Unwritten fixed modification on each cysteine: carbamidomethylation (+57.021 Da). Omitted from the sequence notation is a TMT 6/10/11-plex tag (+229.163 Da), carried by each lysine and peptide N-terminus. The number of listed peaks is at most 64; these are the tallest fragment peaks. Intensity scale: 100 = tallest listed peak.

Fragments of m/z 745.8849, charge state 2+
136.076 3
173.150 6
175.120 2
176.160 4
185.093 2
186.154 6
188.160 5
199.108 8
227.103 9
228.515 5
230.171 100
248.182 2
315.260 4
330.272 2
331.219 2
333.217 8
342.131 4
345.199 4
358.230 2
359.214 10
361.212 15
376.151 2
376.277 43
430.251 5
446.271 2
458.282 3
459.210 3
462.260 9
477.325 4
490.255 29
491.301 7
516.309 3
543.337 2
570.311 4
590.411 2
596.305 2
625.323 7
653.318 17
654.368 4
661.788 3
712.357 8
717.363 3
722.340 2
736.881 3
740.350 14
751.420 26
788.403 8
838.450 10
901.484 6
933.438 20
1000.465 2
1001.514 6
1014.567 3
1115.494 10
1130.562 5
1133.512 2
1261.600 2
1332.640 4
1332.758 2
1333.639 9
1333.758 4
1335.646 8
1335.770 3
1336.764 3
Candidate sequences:
  MEYSPYDK | almost certain
Calculated monoisotopic mass: 1489.7529 Da
Precursor mass error: +1.6 ppm
Cleavages seen: 7 of 7
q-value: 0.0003
Protein: Phosphatidylinositol 4-kinase STT4 (STT4, P37297)
Position in protein: 1168-1175
Protein's organism: Saccharomyces cerevisiae
Fragment assignments:
Y immonium: 136.076
internal SP: 185.093
tag ion: 230.171
a1: 333.217
b1: 361.212
internal PYD: 376.151
y1: 376.277
a2: 462.260
b2: 490.255
y2: 491.301
a3: 625.323
b3: 653.318
y3: 654.368
a4: 712.357
b4-H2O: 722.340
p-H2O^2+: 736.881
b4: 740.350
y4: 751.420
y5: 838.450
b6: 1000.465
y6: 1001.514
b7: 1115.494
y7: 1130.562

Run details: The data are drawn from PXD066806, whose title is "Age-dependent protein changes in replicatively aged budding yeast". The origin of the sample is Saccharomyces cerevisiae. Conditions of this sample: strain: BY4743 (diploid); material: isolated nuclei. Digestion of the proteins employed trypsin. The measurements were made on Q Exactive.